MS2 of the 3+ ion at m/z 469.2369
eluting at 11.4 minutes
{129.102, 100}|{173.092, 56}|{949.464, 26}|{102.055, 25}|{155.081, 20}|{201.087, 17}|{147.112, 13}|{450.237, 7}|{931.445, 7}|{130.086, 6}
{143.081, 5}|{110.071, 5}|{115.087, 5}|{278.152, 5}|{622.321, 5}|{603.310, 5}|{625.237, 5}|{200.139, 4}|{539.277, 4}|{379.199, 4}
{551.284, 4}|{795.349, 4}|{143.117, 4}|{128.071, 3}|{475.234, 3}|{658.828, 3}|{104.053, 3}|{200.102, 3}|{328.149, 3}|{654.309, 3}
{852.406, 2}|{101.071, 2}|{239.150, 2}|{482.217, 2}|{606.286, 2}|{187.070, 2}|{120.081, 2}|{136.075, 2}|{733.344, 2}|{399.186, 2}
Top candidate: AEGAKPTEATATMK [almost certain]
Modifications: none; Theoretical neutral mass: 1404.6919 Da; Explained intensity: 81%; Bond coverage: 10 of 13; Protein's organism: Salmo salar; Measured neutral mass: 1404.689 Da; Order not fixed by the main ion series: A1-E2, G3-A4, T7-E8
Assignments: y1 (147.112), y2 (278.152), y3 (379.199), y4 (450.237), y5 (551.284), y6 (622.321), y8 (852.406), y9 (949.464), y9^2 (475.234), y10^2 (539.277), y12^2 (603.310), b2 (201.087), y1-H2O (129.102), y1-NH3 (130.086), y9-H2O (931.445), y13-H2O^2 (658.828), a2 (173.092), EG internal (187.070), AK internal (200.139), PTE internal (328.149), PTEA internal (399.186), immonium E (102.055), immonium M (104.053)

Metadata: The sample material stems from Salmo salar. The sample: material: blood serum. The protein sample was treated with trypsin for digestion. Spectra from Q Exactive, fragmentation method HCD.